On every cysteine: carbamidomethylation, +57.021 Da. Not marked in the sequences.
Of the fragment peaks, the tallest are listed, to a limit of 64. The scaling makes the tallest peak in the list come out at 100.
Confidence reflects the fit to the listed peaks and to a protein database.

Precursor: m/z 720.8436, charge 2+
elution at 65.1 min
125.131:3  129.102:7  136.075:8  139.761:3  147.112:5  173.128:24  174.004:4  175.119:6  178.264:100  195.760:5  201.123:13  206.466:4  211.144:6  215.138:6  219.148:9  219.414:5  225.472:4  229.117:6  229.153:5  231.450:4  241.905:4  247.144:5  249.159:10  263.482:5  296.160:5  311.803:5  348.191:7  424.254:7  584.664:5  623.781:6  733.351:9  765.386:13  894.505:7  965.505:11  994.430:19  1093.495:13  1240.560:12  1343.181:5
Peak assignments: 147.112 y1+ +K | 733.351 y6+ | 994.430 y8+ +TC | 1093.495 y9+ +V | 1240.560 y10+ +F | 201.123 b2+ +SI | 348.191 b3+ +F | 129.102 y1-H2O+ | 173.128 a2+
Likeliest peptide: SIFVTCGDWDLK
Estimated confidence: fairly confident
PTMs: only the fixed ones
Calculated monoisotopic mass: 1439.6755 Da
Precursor error: -2.0 ppm
Intensity explained: 29%
Bonds covered: 5 of 11
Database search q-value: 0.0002
Neutral mass: 1439.673 Da
Residues whose order the peaks leave open: S1-I2, T5-C6, G7-L11

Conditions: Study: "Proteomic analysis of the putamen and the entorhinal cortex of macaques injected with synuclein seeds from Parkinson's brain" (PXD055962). Recorded for this sample: organism: Papio (baboon). Protein digestion was performed with trypsin. Instrument and fragmentation method: Orbitrap Fusion Lumos, HCD.